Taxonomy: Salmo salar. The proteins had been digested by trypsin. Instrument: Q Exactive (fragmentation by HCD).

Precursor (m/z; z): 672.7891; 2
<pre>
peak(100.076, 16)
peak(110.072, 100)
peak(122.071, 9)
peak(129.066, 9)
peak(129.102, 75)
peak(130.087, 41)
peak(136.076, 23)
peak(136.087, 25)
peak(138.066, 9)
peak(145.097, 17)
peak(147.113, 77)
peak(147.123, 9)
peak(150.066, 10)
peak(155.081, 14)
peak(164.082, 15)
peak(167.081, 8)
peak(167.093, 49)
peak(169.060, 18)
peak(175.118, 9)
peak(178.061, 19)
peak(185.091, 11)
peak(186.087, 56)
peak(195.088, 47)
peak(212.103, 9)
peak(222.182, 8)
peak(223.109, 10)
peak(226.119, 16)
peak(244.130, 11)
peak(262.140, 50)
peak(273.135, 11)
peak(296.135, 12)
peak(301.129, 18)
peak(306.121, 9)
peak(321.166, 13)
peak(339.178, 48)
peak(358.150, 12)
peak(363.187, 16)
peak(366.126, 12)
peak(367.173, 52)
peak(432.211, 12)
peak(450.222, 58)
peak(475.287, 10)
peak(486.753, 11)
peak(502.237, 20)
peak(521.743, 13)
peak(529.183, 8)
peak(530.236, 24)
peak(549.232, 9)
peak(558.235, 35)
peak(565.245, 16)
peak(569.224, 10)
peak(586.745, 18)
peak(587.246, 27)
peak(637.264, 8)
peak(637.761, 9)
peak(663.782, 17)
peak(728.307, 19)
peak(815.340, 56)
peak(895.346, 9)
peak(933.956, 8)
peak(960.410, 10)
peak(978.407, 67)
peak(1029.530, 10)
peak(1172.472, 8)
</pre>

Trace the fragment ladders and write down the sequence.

The 2+ precursor at m/z 672.7891 corresponds to a neutral mass of 1343.564 Da.

Beginning at water plus a proton (19.018), read the y ions from the C-terminus:
y1 147.113: +128.095 = K
y2 262.140: +115.027 = D
y3 363.187: +101.047 = T
y4 450.222: +87.035 = S
y5 565.245: +115.023 = D
y6 728.307: +163.062 = Y
y7 815.340: +87.033 = S
y8 978.407: +163.067 = Y
y10 1172.472: +194.065 = a mass that would fit G + H
Step from the last y ion to MH+: 172.10 = a mass that would fit A + T

b-ion ladder, read starting at the N-terminus, from a single proton (1.007):
b? 367.173: +366.166 = an open gap
b? 530.236: +163.063 = Y

What the steps support is <gap 172.10><gap 194.065>YSYDSTDK; they leave the rest open.

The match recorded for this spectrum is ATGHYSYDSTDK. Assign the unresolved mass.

AT accounts for the 172.10 gap (calc. 172.085).
GH accounts for the 194.065 gap (calc. 194.080).
Whole peptide: calculated 1343.563 Da, measured 1343.564.

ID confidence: firm, 99%
Peak assignments: 110.072: H immonium, 147.113: y1, 129.102: y1-H2O, 978.407: y8, 450.222: y4, 815.340: y7, 367.173: b4, 262.140: y2, 167.093: int GH-CO, 339.178: a4, 195.088: int GH, 130.087: y1-NH3, 558.235: y9++, 530.236: b5, 136.076: Y immonium, 502.237: a5, 728.307: y6, 301.129: int HY, 586.745: y10++, 663.782: p-H2O++, 145.097: a2, 363.187: y3, 565.245: y5, 155.081: b2-H2O, 358.150: int GHY, 432.211: y4-H2O, 366.126: int SYD, 296.135: int TGH, 244.130: y2-H2O, 273.135: int HY-CO, 549.232: y9-H2O++, 212.103: b3-H2O, 637.761: y11++ isotope, 1172.472: y10, 637.264: y11++